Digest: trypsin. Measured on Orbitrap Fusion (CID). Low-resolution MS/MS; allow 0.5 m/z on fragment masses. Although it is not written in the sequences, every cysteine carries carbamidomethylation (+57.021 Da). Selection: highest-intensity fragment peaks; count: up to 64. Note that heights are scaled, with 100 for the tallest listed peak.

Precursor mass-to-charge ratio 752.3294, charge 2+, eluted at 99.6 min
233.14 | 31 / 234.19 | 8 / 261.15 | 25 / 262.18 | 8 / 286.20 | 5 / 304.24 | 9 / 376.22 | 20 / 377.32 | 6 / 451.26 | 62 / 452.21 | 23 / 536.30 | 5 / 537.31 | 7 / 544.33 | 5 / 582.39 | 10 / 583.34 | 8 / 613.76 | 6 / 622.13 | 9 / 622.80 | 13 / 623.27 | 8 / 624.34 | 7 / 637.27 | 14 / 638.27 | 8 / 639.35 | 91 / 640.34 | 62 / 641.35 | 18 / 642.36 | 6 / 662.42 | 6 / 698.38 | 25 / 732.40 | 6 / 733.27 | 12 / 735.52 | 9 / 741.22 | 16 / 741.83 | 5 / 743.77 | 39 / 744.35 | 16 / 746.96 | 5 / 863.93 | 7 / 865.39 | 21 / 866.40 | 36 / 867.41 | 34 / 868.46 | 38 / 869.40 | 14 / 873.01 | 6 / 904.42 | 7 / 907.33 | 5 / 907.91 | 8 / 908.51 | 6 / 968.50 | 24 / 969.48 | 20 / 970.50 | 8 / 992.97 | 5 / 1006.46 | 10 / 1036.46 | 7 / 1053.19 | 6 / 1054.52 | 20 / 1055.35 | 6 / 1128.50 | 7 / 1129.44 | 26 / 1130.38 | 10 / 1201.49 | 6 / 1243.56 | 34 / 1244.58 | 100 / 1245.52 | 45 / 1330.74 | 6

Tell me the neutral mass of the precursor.
Subtract 1.00728 from the m/z and multiply the result by 2: 1502.644 Da.

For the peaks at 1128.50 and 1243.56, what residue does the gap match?
With a residue mass of 115.03, aspartate (D) matches the gap of 115.06.

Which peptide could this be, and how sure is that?
FIDCTLDGMFER
Estimated confidence: 0.99
Could also be: none found

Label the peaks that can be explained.
mz,ion
639.35,y5
451.26,y3
743.77,p-H2O 2+
867.41,y7
1243.56,y10
233.14,a2
261.15,b2
968.50,y8
452.21,y3 isotope
865.39,b7
376.22,b3
637.27,b5
582.39,y4
304.24,y2
638.27,b5 isotope
1128.50,y9
904.42,b8-H2O
1036.46,b9-NH3
377.32,b3 isotope
732.40,b6-H2O
536.30,b4
286.20,y2-H2O